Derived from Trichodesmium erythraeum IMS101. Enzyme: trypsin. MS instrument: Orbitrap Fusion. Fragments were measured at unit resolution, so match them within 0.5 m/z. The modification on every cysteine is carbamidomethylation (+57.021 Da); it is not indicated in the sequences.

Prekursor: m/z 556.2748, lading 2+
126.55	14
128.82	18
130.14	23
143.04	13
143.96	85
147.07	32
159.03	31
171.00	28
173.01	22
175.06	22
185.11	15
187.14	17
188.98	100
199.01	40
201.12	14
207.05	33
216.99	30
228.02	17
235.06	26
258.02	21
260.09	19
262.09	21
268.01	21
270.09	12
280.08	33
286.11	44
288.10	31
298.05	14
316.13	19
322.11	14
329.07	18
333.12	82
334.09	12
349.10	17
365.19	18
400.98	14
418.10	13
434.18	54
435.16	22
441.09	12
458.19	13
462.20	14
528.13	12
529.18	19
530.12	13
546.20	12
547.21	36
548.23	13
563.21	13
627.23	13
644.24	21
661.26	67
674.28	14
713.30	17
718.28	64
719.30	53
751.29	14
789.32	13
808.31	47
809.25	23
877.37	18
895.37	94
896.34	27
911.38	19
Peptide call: DTSFNLTWK
Conf.: near certain, 99%
Close rivals: none close
PTMs: none
Calculated mass: 1110.5346 Da
Bonds covered: 6 of 8
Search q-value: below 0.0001
Species: Trichodesmium erythraeum
Measured neutral mass: 1110.535 Da
Marked peaks: 188.98 = a2 | 895.37 = y7 | 333.12 = y2 | 661.26 = y5 | 434.18 = y3 | 808.31 = y6 | 286.11 = b3-H2O | 199.01 = b2-H2O | 147.07 = y1 | 159.03 = Imm-W | 216.99 = b2 | 896.34 = y7 M+1 | 809.25 = y6 M+1 | 644.24 = y5-NH3 | 529.18 = y4-H2O | 316.13 = y2-NH3 | 877.37 = y7-H2O | 751.29 = a7